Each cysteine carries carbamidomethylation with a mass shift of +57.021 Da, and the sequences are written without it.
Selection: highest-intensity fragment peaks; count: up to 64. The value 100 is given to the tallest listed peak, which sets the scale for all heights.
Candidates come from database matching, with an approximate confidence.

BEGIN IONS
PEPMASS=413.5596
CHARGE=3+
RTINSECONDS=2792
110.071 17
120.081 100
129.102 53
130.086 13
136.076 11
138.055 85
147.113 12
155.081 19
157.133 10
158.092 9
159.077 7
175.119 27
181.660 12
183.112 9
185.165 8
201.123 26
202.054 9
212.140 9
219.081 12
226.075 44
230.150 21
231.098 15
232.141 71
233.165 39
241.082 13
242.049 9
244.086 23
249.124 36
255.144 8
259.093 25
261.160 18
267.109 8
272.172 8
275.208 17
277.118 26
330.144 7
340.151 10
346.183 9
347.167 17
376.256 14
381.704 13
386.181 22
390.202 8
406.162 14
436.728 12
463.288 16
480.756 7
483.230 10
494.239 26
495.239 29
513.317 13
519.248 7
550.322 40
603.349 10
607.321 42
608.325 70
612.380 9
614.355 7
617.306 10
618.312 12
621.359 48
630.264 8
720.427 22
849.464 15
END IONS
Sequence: LFEEVASSTKK (99%)
Mods: none; Theoretical neutral mass: 1237.6554 Da; Mass error: +1.3 ppm; Bond coverage: 9 of 10; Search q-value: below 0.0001; Source protein: Alanine--tRNA ligase (alaS, P9WFW7); Position in protein: 375-385; Measured neutral mass: 1237.657 Da; Order not shown by the fragments: L1-F2
Ions assigned:
120.081 F immonium
129.102 y1-H2O
621.359 y6
550.322 y5
233.165 a2
720.427 y7
261.160 b2
275.208 y2
463.288 y4
849.464 y8
406.162 internal FEE
376.256 y3
130.086 y1-NH3
147.113 y1
618.312 b5
603.349 y6-H2O
390.202 b3
480.756 y9-H2O++
519.248 b4
Probable second peptide in the scan: RNDPM(ox)VQIPR (3+, m/z 414.55): y1 175.119, y2 272.172, b3 386.181, b4 483.230, y4 513.317, y5 612.380, b5 630.264

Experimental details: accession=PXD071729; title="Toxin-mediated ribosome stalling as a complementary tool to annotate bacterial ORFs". The sample is from Mycobacterium tuberculosis H37Rv. Protease: trypsin. Run on Orbitrap Eclipse.